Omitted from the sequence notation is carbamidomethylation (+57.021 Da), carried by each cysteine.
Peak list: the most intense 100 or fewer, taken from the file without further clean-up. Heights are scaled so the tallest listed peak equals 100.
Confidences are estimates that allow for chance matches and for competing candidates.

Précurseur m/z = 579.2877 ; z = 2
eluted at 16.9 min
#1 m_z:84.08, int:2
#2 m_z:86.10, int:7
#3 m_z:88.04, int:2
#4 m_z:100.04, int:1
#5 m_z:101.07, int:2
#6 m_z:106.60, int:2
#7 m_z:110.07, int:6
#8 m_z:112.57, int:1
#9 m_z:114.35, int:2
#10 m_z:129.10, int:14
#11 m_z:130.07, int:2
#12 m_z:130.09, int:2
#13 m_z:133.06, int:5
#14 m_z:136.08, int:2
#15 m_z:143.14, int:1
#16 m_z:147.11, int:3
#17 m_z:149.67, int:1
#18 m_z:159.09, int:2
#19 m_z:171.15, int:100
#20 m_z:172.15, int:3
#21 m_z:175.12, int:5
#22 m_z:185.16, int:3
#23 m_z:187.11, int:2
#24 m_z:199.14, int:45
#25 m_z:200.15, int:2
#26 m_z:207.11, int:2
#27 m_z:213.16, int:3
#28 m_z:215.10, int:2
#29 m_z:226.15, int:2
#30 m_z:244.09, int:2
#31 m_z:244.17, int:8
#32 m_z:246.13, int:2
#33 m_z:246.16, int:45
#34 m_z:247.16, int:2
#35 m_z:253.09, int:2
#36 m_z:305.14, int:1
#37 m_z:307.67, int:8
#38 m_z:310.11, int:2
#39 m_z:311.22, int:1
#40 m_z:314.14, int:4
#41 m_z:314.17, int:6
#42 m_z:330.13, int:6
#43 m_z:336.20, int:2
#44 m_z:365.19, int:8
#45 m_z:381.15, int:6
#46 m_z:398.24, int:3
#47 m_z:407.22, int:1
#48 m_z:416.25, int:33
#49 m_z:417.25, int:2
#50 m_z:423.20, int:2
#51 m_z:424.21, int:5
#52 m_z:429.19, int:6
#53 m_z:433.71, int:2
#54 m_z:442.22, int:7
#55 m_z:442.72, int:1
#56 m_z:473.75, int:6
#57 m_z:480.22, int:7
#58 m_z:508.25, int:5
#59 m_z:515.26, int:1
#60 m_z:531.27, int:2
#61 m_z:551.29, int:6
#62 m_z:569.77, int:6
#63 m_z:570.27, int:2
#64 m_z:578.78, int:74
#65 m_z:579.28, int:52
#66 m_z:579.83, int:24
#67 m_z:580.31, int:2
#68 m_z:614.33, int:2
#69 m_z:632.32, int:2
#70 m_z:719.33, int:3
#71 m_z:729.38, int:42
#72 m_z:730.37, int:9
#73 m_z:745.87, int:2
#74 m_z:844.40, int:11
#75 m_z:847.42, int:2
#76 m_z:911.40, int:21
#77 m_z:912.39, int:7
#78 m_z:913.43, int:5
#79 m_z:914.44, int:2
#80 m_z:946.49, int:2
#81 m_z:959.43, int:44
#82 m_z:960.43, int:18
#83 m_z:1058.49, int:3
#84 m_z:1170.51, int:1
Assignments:
y1: 147.11
y4: 416.25
y5: 531.27
y6: 632.32
y7: 729.38
y7^2+: 365.19
y8: 844.40
y9: 959.43
y9^2+: 480.22
y10: 1058.49
b2: 199.14
b3: 314.17
b4: 429.19
y1-18: 129.10
y1-17: 130.09
y4-18: 398.24
a2: 171.15
parent^2+: 579.28
int(VD-28): 187.11
int(VD): 215.10
int(DPT): 314.14
int(VDD): 330.13
imm(K-17): 84.08
imm(D): 88.04
a2 M+1: 172.15
b2 M+1: 200.15
y4 M+1: 417.25
y7 M+1: 730.37
y9 M+1: 960.43
Potential peptides:
* VVDDPTDPTAK | 99%
Calculated monoisotopic mass: 1156.5612 Da
Backbone bonds with an ion: 8 of 10
Protein match: Heat shock protein 83 (PSYICH_LOCUS3744, A0A9P0CMD7)
Position in protein: 697-707
Taxon: Psylliodes chrysocephalus
Observed mass: 1156.561 Da
Stretches of unproven order: P8-A10

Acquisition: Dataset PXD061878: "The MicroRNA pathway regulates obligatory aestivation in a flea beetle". Taxon: Psylliodes chrysocephalus. Recorded for this sample: material: whole body, adult females (pool of 4). The proteins underwent trypsin digestion. Spectra were acquired by HCD fragmentation; the instrument was Q Exactive.